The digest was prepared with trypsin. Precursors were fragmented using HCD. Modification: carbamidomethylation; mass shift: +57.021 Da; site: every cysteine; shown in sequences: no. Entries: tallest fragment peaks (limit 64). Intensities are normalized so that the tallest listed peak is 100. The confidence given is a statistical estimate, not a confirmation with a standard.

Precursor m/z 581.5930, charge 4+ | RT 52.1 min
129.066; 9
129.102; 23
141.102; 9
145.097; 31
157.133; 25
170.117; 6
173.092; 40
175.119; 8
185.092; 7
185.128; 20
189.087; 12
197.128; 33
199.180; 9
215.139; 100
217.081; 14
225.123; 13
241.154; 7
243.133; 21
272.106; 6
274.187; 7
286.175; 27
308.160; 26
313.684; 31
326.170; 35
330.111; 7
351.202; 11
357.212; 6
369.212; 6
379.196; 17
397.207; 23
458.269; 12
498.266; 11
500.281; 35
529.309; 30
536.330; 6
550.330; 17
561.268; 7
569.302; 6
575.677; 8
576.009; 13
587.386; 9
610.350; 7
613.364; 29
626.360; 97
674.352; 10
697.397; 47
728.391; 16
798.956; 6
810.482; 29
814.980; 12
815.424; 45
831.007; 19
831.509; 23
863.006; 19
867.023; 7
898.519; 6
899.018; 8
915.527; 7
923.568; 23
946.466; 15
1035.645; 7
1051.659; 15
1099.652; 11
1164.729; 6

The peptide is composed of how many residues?
Its length is 21 residues.

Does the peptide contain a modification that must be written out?
Yes, the peptide has oxidation on M10.

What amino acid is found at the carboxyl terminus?
K, lysine.

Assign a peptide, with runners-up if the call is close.
EITALAPSTM[+15.9949]KIKIIAPPERK
Estimated confidence: 99%

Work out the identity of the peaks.
129.10 -> y1-H2O+ | 145.10 -> TA-CO internal | 157.13 -> AL-CO internal | 173.09 -> TA internal | 185.09 -> PS internal | 185.13 -> AL internal | 189.09 -> ST internal | 215.14 -> a2+ | 225.12 -> b2-H2O+ | 243.13 -> b2+ | 286.18 -> ITA internal | 313.68 -> y5++ | 326.17 -> b3-H2O+ | 357.21 -> TALA internal | 369.21 -> LAPS internal | 397.21 -> b4-H2O+ | 529.31 -> y4+ | 561.27 -> PSTM[+15.9949]K internal | 575.68 -> y15+++ | 576.01 -> y15+++ isotope | 626.36 -> y5+ | 674.35 -> PSTM[+15.9949]KI internal | 697.40 -> y6+ | 810.48 -> y7+ | 831.01 -> y15-CH4SO++ | 831.51 -> y15-CH4SO++ isotope | 863.01 -> y15++ | 898.52 -> y16++ | 899.02 -> y16++ isotope | 923.57 -> y8+ | 1051.66 -> y9+